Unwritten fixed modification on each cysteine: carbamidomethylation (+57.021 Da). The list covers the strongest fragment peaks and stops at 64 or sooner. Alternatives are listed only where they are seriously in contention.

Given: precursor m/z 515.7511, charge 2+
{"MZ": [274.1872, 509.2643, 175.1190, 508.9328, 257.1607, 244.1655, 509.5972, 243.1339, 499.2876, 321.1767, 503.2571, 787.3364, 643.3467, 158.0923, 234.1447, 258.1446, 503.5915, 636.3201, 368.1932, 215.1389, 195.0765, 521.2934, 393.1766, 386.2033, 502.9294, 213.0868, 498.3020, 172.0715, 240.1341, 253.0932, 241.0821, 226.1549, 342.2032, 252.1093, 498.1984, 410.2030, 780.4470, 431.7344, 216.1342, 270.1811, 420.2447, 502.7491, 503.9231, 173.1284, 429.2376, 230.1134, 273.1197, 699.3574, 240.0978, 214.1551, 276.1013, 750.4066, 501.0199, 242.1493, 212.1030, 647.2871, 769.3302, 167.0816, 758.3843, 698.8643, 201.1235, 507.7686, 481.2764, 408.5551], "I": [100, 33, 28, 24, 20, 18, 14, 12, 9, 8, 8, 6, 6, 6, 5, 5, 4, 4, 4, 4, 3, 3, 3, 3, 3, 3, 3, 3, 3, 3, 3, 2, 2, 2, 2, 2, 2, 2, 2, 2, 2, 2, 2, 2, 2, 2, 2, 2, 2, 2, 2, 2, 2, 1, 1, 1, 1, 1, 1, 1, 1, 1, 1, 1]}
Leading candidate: not identified
Measured neutral mass: 1029.488 Da

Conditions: Biological source: Homo sapiens. MRN (Expi293F) with 80 bp dsDNA, ATP and ATM crosslinked with BS3, SDS-PAGE, in-gel trypsin digestion, C18 StageTips; EASY-nLC 1200 55 cm C18 column, Orbitrap Exploris 480 DDA top10, stepped HCD; xiSEARCH crosslink search. Sample conditions: material: purified recombinant MRN complex with ATM and DNA; strain: Expi293F (expression host); treatment: BS3 crosslinking with 80 bp dsDNA, ATP and ATM; extract: in-gel trypsin digest. The digesting enzyme was trypsin. MS used: Orbitrap Exploris 480. The peak lists were processed by MaxQuant, which moves fragments of known charge to their 1+ m/z.